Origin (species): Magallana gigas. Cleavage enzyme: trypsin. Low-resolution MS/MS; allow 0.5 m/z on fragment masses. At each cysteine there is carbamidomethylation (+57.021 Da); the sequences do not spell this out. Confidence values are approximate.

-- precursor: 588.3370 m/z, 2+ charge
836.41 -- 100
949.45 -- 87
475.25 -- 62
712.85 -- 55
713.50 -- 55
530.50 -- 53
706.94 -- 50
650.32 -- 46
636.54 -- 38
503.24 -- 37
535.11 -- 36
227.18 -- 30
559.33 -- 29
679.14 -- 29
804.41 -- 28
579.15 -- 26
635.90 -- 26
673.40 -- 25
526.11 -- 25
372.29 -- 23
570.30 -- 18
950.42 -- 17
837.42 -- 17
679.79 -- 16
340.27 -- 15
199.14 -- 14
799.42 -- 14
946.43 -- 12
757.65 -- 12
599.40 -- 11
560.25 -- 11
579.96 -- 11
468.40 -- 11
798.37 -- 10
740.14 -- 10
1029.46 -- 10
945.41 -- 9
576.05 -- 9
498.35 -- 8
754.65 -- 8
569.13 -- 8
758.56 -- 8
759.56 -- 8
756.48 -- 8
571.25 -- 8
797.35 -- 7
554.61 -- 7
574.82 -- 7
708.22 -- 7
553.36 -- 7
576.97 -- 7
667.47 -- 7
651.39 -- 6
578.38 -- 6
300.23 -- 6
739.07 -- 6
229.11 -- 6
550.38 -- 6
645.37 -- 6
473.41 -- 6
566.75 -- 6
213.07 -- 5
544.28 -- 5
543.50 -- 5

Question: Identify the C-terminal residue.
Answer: Lysine [K].

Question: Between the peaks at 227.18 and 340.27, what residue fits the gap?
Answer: The separation is 113.09, consistent with leucine or isoleucine (L/I) at residue mass 113.08.

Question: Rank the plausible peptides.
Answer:
1. ILIWFMPQK (very strong, 99%)

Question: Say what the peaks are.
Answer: 372.29 (y3), 503.24 (y4), 650.32 (y5), 836.41 (y6), 949.45 (y7), 475.25 (y7++), 227.18 (b2), 340.27 (b3), 673.40 (b5), 804.41 (b6), 1029.46 (b8), 199.14 (a2), 498.35 (a4), 645.37 (a5), 579.15 (parent-H2O++), 651.39 (y5 M+1), 837.42 (y6 M+1), 950.42 (y7 M+1)

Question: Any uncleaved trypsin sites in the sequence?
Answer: There are none.

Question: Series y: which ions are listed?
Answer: y3, y4, y5, y6 and y7.

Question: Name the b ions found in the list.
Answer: b2, b3, b5, b6 and b8.

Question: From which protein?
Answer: Anion exchange protein (CGI_10012244, K1QX42), residues 949 to 957 (other genes whose proteins hold it: 3).